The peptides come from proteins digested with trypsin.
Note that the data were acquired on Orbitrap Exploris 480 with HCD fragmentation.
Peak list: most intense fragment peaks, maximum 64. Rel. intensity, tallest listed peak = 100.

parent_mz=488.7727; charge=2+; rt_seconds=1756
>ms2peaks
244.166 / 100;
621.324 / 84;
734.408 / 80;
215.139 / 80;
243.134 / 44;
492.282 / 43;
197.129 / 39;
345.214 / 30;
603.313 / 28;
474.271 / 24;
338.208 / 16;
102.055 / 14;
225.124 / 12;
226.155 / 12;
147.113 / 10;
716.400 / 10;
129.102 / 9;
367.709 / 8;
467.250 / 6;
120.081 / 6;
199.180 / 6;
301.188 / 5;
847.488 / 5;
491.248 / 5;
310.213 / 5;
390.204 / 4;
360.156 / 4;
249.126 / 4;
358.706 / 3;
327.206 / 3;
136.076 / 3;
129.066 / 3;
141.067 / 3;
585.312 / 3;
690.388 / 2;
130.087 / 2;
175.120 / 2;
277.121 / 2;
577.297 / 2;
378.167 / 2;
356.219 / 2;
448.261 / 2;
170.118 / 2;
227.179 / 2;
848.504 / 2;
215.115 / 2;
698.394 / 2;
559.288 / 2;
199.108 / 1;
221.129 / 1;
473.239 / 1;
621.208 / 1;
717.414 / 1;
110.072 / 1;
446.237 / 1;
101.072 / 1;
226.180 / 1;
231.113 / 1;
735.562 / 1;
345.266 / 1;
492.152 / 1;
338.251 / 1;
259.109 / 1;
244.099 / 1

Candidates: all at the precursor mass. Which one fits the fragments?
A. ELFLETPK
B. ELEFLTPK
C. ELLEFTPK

C
Matched ions (b and y): 8 for A, 7 for B and 10 for C.

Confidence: almost certain, 99%
Annotation: 102.055 is a1; 120.081 is imm. F; 129.102 is y1-H2O; 130.087 is y1-NH3; 147.113 is y1; 199.108 is int TP; 215.139 is a2; 221.129 is int FT-CO; 225.124 is b2-H2O; 226.155 is y2-H2O; 231.113 is int FT-H2O; 243.134 is b2; 244.166 is y2; 249.126 is int FT; 327.206 is y3-H2O; 338.208 is b3-H2O; 345.214 is y3; 356.219 is b3; 358.706 is y6-H2O^2+; 360.156 is int EFT-H2O; 367.709 is y6^2+; 378.167 is int EFT; 390.204 is int LEF; 467.250 is b4-H2O; 474.271 is y4-H2O; 491.248 is int LEFT; 492.282 is y4; 603.313 is y5-H2O; 621.324 is y5; 716.400 is y6-H2O; 734.408 is y6; 847.488 is y7